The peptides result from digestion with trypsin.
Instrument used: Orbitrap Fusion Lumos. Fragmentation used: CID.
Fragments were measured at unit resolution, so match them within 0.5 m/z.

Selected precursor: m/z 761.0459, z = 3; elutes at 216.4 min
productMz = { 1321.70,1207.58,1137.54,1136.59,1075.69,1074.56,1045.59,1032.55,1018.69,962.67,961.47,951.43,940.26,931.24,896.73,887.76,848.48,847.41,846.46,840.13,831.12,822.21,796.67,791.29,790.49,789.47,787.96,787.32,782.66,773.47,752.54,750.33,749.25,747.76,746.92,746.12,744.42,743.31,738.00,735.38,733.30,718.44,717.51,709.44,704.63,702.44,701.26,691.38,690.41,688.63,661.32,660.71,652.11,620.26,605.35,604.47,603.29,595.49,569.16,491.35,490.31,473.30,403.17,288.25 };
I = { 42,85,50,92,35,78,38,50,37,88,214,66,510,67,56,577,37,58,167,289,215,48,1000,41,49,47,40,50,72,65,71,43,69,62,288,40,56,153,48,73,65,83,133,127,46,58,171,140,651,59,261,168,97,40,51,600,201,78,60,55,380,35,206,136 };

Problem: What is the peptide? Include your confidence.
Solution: (+229.16)-GWFDSEGQALDGVSISDLR, very strong

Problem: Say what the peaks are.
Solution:
- 288.25: y2
- 403.17: y3
- 490.31: y4
- 603.29: y5
- 690.41: y6
- 789.47: y7
- 846.46: y8
- 961.47: y9
- 1074.56: y10
- 620.26: b3
- 735.38: b4
- 951.43: b6
- 1136.59: b8
- 1207.58: b9
- 604.47: b9 2+
- 661.32: b10 2+
- 746.92: b12 2+
- 796.67: b13 2+
- 840.13: b14 2+
- 940.26: b16 2+
- 652.11: b10-H2O 2+
- 709.44: b11-H2O 2+
- 738.00: b12-H2O 2+
- 831.12: b14-H2O 2+
- 887.76: b15-H2O 2+
- 491.35: y4 isotope
- 691.38: y6 isotope
- 847.41: y8 isotope
- 1075.69: y10 isotope
- 1137.54: b8 isotope